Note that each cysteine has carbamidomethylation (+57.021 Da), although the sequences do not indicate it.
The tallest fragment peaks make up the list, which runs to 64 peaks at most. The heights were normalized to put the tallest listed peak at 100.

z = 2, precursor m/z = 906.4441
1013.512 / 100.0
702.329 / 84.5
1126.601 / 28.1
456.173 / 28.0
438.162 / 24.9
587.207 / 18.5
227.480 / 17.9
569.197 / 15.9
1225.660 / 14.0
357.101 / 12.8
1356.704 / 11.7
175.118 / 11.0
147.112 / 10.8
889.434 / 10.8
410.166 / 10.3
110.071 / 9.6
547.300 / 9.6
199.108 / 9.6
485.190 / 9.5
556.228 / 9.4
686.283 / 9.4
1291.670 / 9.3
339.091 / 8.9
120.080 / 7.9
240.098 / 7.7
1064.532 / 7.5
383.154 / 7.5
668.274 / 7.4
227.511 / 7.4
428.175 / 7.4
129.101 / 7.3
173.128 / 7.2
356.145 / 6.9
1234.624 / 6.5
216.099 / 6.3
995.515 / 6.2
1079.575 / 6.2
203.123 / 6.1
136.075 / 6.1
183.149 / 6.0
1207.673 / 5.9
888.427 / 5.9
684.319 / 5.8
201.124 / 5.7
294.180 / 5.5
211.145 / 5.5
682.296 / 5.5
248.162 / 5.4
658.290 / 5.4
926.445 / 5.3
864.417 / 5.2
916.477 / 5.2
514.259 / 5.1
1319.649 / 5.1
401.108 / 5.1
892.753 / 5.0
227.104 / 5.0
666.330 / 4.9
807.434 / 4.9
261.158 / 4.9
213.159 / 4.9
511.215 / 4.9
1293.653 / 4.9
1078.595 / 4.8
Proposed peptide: N[-17.0265]GDSVMVLPTIPEEEAK - moderate, 70% or another sequence or form - very weak, 30%
Assignments:
  129.10 y1-H2O
  147.11 y1
  183.15 int. LP-CO
  199.11 int. PT
  201.12 y2-NH3
  211.15 int. LP
  213.16 int. VL
  227.10 int. PE
  339.09 b4-H2O
  356.15 int. PEE
  357.10 b4
  428.18 a5
  438.16 b5-H2O
  456.17 b5
  485.19 int. PEEE
  569.20 b6-H2O
  587.21 b6
  668.27 b7-H2O
  684.32 y6-H2O
  686.28 b7
  702.33 y6
  916.48 y8
  995.52 y9-H2O
  1013.51 y9
  1126.60 y10
  1207.67 y11-H2O
  1225.66 y11
  1356.70 y12

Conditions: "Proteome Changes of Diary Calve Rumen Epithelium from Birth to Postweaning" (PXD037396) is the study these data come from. Species sampled: Bos taurus. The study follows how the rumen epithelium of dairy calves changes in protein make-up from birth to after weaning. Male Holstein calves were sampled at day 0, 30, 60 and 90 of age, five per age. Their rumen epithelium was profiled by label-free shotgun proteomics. Conditions of this sample: strain: Holstein; material: rumen epithelium. Peptides were generated by digestion with trypsin. The fragmentation method was HCD, and the measurements were made on Q Exactive HF.